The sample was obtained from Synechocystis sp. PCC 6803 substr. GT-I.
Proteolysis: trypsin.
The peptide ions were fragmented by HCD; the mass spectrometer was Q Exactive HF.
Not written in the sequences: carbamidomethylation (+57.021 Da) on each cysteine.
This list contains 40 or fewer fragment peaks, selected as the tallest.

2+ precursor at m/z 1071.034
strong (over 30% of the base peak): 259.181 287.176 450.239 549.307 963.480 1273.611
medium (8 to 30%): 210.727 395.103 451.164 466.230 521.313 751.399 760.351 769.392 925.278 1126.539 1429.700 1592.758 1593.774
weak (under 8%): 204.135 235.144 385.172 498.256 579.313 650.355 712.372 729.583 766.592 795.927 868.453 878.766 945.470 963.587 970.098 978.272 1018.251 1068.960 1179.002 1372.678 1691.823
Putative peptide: (+26.02)-FLYVYGVFYPDTAIFDGK
Estimated confidence: good, 90%
Runners-up: n/a
Mods: an acetaldehyde adduct on the N-terminus
Calculated mass: 2140.0557 Da
Matched intensity: 84%
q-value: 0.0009
Residues the ladder does not order: F1-L2, P10-D11, F15-D16, G17-K18
What each peak is: 204.135 y2 | 466.230 y4 | 579.313 y5 | 650.355 y6 | 751.399 y7 | 963.480 y9 | 1126.539 y10 | 1273.611 y11 | 1372.678 y12 | 1429.700 y13 | 1592.758 y14 | 1691.823 y15 | 287.176 b2 | 450.239 b3 | 549.307 b4 | 712.372 b5 | 769.392 b6 | 868.453 b7 | 945.470 y9-H2O | 259.181 a2 | 521.313 a4 | 385.172 internal PDTA | 498.256 internal PDTAI | 1593.774 y14 M+1